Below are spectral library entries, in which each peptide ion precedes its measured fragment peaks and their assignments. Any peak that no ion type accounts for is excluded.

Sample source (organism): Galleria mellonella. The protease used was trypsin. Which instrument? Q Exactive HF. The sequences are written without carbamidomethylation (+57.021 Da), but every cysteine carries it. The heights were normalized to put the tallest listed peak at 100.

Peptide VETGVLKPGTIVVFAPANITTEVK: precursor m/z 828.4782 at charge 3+
972.539 | 100% y9
1190.643 | 27% y11
1043.572 | 25% y10
1095.649 | 24% b11
229.119 | 20% b2
1194.713 | 20% b12
487.273 | 18% y9²⁺ 13C
486.773 | 17% y9²⁺
201.124 | 15% a2
283.139 | 13% int(PAN)
577.324 | 13% y5
982.568 | 13% b10
476.276 | 11% y4
486.256 | 11% b5
875.478 | 9% y8
396.226 | 9% int(PANI)
804.454 | 9% y7
1293.791 | 8% b13
1289.715 | 8% y12
597.860 | 7% b12²⁺
599.341 | 7% b6
567.353 | 7% int(PGTIVV)
387.189 | 7% b4
247.144 | 6% int(VF)
258.146 | 6% int(TGV)
548.324 | 6% b11²⁺
369.215 | 6% int(PGTI)
581.328 | 6% b6-H2O
690.404 | 5% y6
458.263 | 5% y4-H2O
955.527 | 5% y9-NH3
330.168 | 5% b3
242.187 | 4% int(LK)
219.150 | 4% int(VF-CO)
Estimated probability: 99%